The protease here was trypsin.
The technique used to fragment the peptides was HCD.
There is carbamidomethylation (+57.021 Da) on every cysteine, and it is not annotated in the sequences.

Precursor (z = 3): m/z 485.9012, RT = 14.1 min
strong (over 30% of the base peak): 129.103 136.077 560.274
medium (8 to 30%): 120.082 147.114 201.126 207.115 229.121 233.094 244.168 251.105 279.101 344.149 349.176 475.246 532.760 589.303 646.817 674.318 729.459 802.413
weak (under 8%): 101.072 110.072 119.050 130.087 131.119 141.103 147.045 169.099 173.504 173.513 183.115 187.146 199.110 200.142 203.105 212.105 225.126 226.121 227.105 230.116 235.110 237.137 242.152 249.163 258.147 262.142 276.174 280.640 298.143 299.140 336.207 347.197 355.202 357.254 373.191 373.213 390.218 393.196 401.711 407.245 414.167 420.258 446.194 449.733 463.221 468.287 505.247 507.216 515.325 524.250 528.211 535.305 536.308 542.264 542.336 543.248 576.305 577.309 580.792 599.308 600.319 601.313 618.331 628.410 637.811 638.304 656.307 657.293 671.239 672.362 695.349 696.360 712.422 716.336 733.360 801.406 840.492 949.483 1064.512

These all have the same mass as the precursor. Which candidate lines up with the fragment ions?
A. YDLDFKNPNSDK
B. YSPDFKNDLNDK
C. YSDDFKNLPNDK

A, that is, YDLDFKNPNSDK.

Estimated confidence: 99%
Peak identities: 136.077 = Y immonium, 560.274 = y_5, 129.103 = y_1-H2O, 201.126 = int(DL-CO), 674.318 = y_6, 251.105 = a_2, 279.101 = b_2, 120.082 = F immonium, 475.246 = y_8^2, 229.121 = int(DL), 646.817 = y_11^2, 532.760 = y_9^2, 802.413 = y_7, 147.114 = y_1, 344.149 = int(DLD), 589.303 = y_10^2, 349.176 = y_3, 276.174 = int(FK), 463.221 = y_4, 401.711 = y_7^2, 130.087 = y_1-NH3, 949.483 = y_8, 414.167 = int(PNSD), 1064.512 = y_9, 262.142 = y_2, 280.640 = y_5^2, 657.293 = y_6-NH3, 212.105 = int(NP), 390.218 = int(FKN), 543.248 = y_5-NH3, 542.264 = y_5-H2O, 393.196 = y_7-NH3^2, 638.304 = y_11-NH3^2, 656.307 = y_6-H2O, 505.247 = int(DFKN), 524.250 = y_9-NH3^2, 446.194 = y_4-NH3, 507.216 = b_4, 637.811 = y_11-H2O^2, 580.792 = y_10-NH3^2, 299.140 = int(PNS)